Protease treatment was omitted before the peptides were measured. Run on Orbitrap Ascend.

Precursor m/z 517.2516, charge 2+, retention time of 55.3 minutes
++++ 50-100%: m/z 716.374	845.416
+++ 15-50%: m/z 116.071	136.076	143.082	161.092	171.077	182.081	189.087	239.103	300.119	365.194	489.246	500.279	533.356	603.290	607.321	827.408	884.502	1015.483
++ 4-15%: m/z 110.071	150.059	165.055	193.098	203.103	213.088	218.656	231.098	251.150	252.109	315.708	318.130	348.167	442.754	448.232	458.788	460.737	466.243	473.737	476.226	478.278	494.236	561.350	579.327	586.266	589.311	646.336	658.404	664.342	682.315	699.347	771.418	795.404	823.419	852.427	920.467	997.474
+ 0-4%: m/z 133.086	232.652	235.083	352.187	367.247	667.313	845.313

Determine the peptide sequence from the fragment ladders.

Precursor m/z 517.2516, charge 2+, neutral mass 1032.489 Da.

y series (read from the C-terminus; start 19.018, water plus a proton):
y1 182.081: +163.063 = Y
y2 239.103: +57.022 = G
y3 352.187: +113.084 = L/I
y4 489.246: +137.059 = H
y5 603.290: +114.044 = N
y6 716.374: +113.084 = L/I
y7 845.416: +129.042 = E
Mass difference, last y ion to MH+: 188.08 = a gap consistent with G + M, or S + T

Start at 1.007 (a proton) and follow the b series from the N-terminus:
b2 189.087: +188.080 = a gap consistent with G + M, or S + T
b3 318.130: +129.043 = E
b? 682.315: +364.185 = residues not identified by this step
b? 795.404: +113.089 = L/I
b? 852.427: +57.023 = G
Remainder from the last b ion to MH+ minus water: 163.06 = Y

Result: (188.080 Da)ELNHLGY, incomplete where a mass is shown. L stands for leucine or isoleucine, which have the same mass.

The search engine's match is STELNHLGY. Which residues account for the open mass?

188.080 = ST (calculated 188.080)
Whole peptide: calculated 1032.488 Da, measured 1032.489.

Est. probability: 99%
Interpreted peaks: [(110.071, "H immonium"), (136.076, "Y immonium"), (161.092, "a2"), (171.077, "b2-H2O"), (182.081, "y1"), (189.087, "b2"), (203.103, "TE-CO internal"), (213.088, "TE-H2O internal"), (231.098, "TE internal"), (239.103, "y2"), (251.150, "HL internal"), (252.109, "NH internal"), (300.119, "b3-H2O"), (318.130, "b3"), (352.187, "y3"), (365.194, "LNH internal"), (473.737, "y8^2"), (478.278, "LNHL internal"), (489.246, "y4"), (494.236, "ELNH internal"), (586.266, "y5-NH3"), (603.290, "y5"), (682.315, "b6"), (699.347, "y6-NH3"), (716.374, "y6"), (795.404, "b7"), (827.408, "y7-H2O"), (845.416, "y7"), (852.427, "b8")]
Probable co-eluting peptide: LPRPPPPEM, 2+, precursor 517.28. Ions: y1 150.059, b3 367.247, b5 561.350, b6 658.404, y6 667.313, y7 823.419, b8 884.502, y8 920.467